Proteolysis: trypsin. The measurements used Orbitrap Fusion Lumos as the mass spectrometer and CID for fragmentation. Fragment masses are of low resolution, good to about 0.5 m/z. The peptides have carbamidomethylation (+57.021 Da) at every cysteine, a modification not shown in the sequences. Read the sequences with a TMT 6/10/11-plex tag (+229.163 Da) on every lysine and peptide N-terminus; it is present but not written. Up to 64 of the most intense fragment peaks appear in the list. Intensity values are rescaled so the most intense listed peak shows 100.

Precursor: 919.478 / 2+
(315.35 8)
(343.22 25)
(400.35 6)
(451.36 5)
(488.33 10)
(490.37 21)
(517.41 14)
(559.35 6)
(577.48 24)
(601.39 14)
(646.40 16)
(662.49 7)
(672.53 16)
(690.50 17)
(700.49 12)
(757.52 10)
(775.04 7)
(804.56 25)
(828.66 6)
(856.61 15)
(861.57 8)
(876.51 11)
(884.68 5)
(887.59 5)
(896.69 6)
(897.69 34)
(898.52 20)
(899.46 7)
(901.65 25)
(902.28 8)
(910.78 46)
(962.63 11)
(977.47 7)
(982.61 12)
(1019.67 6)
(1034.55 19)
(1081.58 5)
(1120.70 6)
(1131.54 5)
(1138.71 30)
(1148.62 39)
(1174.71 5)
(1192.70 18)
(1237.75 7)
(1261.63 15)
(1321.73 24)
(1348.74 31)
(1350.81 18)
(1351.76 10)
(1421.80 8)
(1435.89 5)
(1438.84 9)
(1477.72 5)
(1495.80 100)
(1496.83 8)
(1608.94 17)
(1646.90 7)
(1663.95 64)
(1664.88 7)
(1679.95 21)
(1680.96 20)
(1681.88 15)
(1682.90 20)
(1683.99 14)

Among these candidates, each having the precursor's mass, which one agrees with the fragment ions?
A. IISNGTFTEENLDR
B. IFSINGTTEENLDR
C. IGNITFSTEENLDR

IFSINGTTEENLDR, listed as B. For the b and y ions, the match counts are 11 for A, 21 for B and 14 for C.

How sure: high
Ion assignments: y4 (517.41), y5 (646.40), y7 (876.51), y8 (977.47), y9 (1034.55), y10 (1148.62), y11 (1261.63), y12 (1348.74), y13 (1495.80), b1 (343.22), b2 (490.37), b3 (577.48), b4 (690.50), b5 (804.56), b6 (861.57), b7 (962.63), b9 (1192.70), b10 (1321.73), b11 (1435.89), b13 (1663.95), y10-NH3 (1131.54), y13-H2O (1477.72), b3-H2O (559.35), b4-H2O (672.53), b9-H2O (1174.71), b13-NH3 (1646.90), a1 (315.35), a4 (662.49), precursor-H2O²⁺ (910.78), y13 isotope (1496.83), b13 isotope (1664.88)